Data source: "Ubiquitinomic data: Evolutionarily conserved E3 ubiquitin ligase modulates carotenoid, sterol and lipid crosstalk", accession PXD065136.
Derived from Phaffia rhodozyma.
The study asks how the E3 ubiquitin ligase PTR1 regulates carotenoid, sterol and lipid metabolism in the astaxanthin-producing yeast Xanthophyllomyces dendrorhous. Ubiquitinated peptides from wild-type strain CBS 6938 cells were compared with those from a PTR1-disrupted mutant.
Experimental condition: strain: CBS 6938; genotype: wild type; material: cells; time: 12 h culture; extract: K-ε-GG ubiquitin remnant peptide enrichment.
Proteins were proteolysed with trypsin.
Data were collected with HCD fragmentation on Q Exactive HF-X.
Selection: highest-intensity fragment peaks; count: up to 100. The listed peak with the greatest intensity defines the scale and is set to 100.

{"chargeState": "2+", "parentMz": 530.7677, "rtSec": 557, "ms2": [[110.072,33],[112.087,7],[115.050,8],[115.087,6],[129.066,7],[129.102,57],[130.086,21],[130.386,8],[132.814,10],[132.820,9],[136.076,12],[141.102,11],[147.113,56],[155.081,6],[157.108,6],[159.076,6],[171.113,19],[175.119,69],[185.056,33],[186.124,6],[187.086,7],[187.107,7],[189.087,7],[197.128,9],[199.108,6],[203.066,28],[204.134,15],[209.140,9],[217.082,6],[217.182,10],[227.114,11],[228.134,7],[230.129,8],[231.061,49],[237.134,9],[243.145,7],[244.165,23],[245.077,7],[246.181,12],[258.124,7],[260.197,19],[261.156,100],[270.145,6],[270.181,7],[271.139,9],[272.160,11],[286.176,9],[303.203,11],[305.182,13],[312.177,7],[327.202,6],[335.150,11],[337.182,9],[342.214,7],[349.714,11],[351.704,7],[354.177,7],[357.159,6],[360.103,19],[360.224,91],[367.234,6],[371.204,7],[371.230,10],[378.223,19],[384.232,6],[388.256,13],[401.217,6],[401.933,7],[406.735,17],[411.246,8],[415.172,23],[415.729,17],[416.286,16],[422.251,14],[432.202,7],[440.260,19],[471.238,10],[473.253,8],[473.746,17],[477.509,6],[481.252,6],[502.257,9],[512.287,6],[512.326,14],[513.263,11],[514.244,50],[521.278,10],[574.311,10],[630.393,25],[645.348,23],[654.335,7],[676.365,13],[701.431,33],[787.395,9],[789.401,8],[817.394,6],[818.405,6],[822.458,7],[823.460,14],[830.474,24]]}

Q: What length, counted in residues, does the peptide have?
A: Residue count: 8.

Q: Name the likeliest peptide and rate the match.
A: DDEAK[+114.0429]QIK
Posterior probability: 0.99
Other candidates: none

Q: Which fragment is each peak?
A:
129.102 y(1)-H2O
130.086 y(1)-NH3
147.113 y(1)
203.066 a(2)
231.061 b(2)
260.197 y(2)
360.103 b(3)
371.230 y(3)-NH3
388.256 y(3)
406.735 y(6)-H2O^2
473.253 y(7)^2
630.393 y(4)
701.431 y(5)
830.474 y(6)

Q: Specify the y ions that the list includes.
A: y1, y2, y3, y4, y5, y6 and y7.